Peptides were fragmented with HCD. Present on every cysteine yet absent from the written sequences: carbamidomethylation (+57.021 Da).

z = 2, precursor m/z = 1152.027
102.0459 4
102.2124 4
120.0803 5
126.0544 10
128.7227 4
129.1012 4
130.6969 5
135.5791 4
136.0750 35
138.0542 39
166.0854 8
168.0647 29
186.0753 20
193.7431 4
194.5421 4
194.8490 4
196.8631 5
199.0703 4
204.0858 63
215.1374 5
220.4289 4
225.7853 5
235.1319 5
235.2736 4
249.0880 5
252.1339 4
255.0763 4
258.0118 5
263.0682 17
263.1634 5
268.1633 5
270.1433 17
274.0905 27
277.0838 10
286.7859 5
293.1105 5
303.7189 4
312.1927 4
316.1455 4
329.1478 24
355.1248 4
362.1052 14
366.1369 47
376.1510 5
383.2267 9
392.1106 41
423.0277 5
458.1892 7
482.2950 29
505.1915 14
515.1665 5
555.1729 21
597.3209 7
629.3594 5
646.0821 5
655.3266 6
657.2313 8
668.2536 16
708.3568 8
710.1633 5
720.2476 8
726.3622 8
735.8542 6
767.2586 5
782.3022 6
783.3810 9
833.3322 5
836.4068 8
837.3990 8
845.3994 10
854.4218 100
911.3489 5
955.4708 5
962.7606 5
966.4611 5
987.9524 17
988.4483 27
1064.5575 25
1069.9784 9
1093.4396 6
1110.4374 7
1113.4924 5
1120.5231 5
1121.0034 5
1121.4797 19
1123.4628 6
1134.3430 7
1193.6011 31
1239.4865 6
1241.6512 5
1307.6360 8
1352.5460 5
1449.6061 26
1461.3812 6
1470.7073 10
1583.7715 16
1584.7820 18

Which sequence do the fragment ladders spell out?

The precursor has m/z 1152.027 and charge 2+, which gives a neutral mass of 2302.039 Da.

y ions read from the C-terminal end; the starting point is water plus a proton (19.018):
y1 166.0854: +147.0676 = F
y2 329.1478: +163.0624 = Y
y3 458.1892: +129.0414 = E
y5 720.2476: +262.0584 = a gap (could be D + M(+15.99), in either order)
y6 833.3322: +113.0846 = L/I
y8 1110.4374: +277.1052 = a gap (could be N + Y, in either order)
y9 1239.4865: +129.0491 = E
y11 1449.6061: +210.1196 = a gap (could be L/I + P, in either order)
Step from the final y ion to the whole peptide (MH+): 853.44 = an unread stretch

b series read N-terminus first; origin at a proton (1.007):
b(n) 270.1433: +269.1360 = an unread stretch
b(n) 383.2267: +113.0834 = L/I
b(n) 482.2950: +99.0683 = V
b(n) 597.3209: +115.0259 = D
b(n) 726.3622: +129.0413 = E
b(n) 854.4218: +128.0596 = Q
b(n) 1064.5575: +210.1357 = a gap (could be L/I + P, in either order)
b(n) 1193.6011: +129.0436 = E
b(n) 1307.6360: +114.0349 = N
b(n) 1470.7073: +163.0713 = Y
b(n) 1583.7715: +113.0642 = L/I

What the steps support is (269.1360 Da)LVDEQ(210.1357 Da)ENYL(262.0584 Da)EYF; they leave the rest open. Read L as L or I.

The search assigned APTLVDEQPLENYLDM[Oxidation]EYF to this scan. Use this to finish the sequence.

The gap of 269.1360 is APT, calculated 269.138.
The gap of 210.1357 is PL, calculated 210.137.
The gap of 262.0584 is DM[Oxidation], calculated 262.062.
Peptide mass: 2302.035 Da (calculated).

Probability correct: 0.99
Peaks accounted for: 120.08 F immonium, 136.08 Y immonium, 166.09 y1, 252.13 b3-H2O, 270.14 b3, 312.19 internal PTL, 329.15 y2, 376.15 internal LDM[Oxidation], 383.23 b4, 392.11 internal DM[Oxidation]E, 458.19 y3, 482.30 b5, 505.19 internal LDM[Oxidation]E, 555.17 internal DM[Oxidation]EY, 597.32 b6, 655.33 internal PTLVDE, 708.36 b7-H2O, 720.25 y5, 726.36 b7, 833.33 y6, 836.41 b8-H2O, 837.40 b8-NH3, 854.42 b8, 1064.56 b10, 1110.44 y8, 1193.60 b11, 1239.49 y9, 1307.64 b12, 1449.61 y11, 1470.71 b13, 1583.77 b14, 1584.78 b14 13C